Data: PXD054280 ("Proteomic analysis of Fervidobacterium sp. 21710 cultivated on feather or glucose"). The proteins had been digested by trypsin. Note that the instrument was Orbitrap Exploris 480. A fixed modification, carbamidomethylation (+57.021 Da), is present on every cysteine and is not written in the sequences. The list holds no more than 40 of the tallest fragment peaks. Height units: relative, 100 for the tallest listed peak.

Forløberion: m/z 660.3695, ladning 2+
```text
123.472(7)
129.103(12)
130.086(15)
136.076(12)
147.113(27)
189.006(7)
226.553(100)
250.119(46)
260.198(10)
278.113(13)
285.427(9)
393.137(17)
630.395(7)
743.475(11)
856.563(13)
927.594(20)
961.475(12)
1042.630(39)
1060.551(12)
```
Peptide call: NYDALIRDVLK [confident]
Elemental formula: C59H98N16O18
Calculated monoisotopic mass: 1318.7245 Da
Error: -0.0 ppm
Explained intensity: 68%
Cleavages seen: 8 of 10
Peak labels:
250.119  a2
1042.630  y9
147.113  y1
927.594  y8
393.137  b3
130.086  y1-NH3
856.563  y7
278.113  b2
1060.551  b9
129.103  y1-H2O
136.076  imm(Y)
961.475  b8
743.475  y6
260.198  y2
630.395  y5